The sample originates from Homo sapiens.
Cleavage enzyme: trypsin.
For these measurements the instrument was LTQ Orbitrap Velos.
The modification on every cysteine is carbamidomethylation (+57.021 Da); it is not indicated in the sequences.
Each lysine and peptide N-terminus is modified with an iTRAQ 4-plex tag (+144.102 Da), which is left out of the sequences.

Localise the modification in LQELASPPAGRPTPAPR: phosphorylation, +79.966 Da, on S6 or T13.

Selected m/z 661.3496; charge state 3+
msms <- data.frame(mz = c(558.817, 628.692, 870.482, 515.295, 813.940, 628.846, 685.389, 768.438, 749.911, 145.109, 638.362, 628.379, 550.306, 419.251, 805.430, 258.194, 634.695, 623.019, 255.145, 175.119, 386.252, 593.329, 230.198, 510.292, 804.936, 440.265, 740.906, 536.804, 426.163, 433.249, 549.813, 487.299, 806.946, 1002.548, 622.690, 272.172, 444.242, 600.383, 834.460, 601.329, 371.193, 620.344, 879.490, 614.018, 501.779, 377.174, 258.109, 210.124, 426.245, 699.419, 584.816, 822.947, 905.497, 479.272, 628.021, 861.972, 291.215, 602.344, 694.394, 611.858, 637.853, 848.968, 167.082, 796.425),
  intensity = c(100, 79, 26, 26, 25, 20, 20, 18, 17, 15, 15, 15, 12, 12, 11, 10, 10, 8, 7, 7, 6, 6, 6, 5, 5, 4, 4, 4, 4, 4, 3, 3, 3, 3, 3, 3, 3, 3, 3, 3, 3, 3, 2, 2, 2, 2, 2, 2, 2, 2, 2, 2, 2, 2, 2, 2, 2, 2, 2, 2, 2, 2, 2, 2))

On the basis of y10(2+) at 510.292, y11(2+) at 558.817 and y6 at 638.362, the site that fits is S6, not T13. LQELAS[Phospho]PPAGRPTPAPR, modified at S6.

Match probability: 99%
Peaks accounted for:
145.109: cleaved tag
175.119: y1
230.198: a1
255.145: y2-NH3
258.109: internal QE
258.194: b1
272.172: y2
371.193: internal QEL
386.252: b2
426.245: y8(2+)
440.265: y4
479.272: internal PPAGR
487.299: a3
501.779: y10-NH3(2+)
510.292: y10(2+)
515.295: b3
549.813: y11-H2O(2+)
550.306: y11-NH3(2+)
558.817: y11(2+)
593.329: y12-H3PO4(2+)
600.383: a4
628.379: b4
628.692: precursor-H3PO4(3+)
628.846: y13-H3PO4(2+)
638.362: y6
685.389: y14-H3PO4(2+)
699.419: b5
749.911: y15-H3PO4(2+)
768.438: b6-H3PO4
806.946: b15-H3PO4(2+)
813.940: y16-H3PO4(2+)
834.460: y8-NH3
905.497: y9-NH3
1002.548: y10-NH3